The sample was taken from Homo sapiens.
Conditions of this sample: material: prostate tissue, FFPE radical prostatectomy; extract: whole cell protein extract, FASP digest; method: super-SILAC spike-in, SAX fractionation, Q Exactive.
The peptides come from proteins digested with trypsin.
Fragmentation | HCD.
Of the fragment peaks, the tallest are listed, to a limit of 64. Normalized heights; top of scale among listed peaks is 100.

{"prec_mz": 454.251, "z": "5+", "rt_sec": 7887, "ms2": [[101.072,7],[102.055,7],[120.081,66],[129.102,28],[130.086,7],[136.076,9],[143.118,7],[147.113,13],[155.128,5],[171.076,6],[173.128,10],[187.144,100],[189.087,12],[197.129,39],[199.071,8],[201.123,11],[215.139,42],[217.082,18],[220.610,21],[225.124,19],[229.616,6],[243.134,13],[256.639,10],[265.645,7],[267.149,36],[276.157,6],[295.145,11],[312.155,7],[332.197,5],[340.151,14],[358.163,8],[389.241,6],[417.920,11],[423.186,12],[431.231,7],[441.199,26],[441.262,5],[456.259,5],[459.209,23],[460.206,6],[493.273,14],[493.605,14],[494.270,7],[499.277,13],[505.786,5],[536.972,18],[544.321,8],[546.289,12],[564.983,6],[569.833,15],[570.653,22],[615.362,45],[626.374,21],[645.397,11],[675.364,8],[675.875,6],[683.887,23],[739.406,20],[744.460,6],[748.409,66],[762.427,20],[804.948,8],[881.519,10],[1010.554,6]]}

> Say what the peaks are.
ion	m/z
imm. Q	101.072
a1	102.055
y1-H2O	129.102
y1-NH3	130.086
y1	147.113
TV-CO internal	173.128
DT-CO internal	189.087
DT-H2O internal	199.071
TV internal	201.123
a2	215.139
DT internal	217.082
b2-H2O	225.124
b2	243.134
y2	276.157
b3-H2O	340.151
b3	358.163
y3	389.241
y10+++	417.920
b4-H2O	441.199
y7++	441.262
y11+++	456.259
b4	459.209
KEHV internal	494.270
y12+++	499.277
y8++	505.786
y13+++	536.972
y9++	569.833
y14+++	570.653
y10++	626.374
y5	645.397
y11++	683.887
y12-H2O++	739.406
y6	744.460
y12++	748.409
y13++	804.948
y7	881.519
y8	1010.554

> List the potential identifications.
1) ELDTVTLEDIKEHVKQLEK (confidence 99%)

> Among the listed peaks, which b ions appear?
b2, b3 and b4.

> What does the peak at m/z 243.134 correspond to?
m/z 243.134 is due to b2, that is, the first 2 residues (EL), charge 1+.